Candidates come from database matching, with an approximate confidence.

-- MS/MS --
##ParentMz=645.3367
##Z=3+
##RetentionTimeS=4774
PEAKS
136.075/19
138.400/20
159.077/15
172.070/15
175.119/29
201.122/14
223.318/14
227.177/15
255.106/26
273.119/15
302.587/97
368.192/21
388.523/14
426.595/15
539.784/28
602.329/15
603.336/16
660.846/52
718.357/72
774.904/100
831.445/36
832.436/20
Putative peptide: GGGTLLDLEFLTDDVGRR
How sure: probable, 90%
PTMs: none
Elemental formula: C83H136N24O29
Calculated mass: 1932.9905 Da
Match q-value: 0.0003
Taxon: Aspergillus brasiliensis
Precursor neutral mass: 1932.988 Da
What each peak is:
  159.077 int GT
  172.070 b3
  175.119 y1
  227.177 int LL
  255.106 b4-H2O
  273.119 b4
  368.192 b5-H2O
  539.784 y9 2+
  602.329 y5
  660.846 y11 2+
  718.357 y12 2+
  774.904 y13 2+
  831.445 y14 2+

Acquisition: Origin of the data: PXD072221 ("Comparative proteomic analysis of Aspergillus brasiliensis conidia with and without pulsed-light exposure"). organism=Aspergillus brasiliensis CBS 101740. Proteins briefly migrated in SDS-PAGE, excised as a single band, cysteines alkylated, trypsin digested; label-free LC-MS/MS on a Q Exactive HF. Recorded for this sample: strain: CBS 101740; material: conidia; treatment: untreated control; dose: 0 J/cm2. Digestion: trypsin. Source instrument: Q Exactive HF.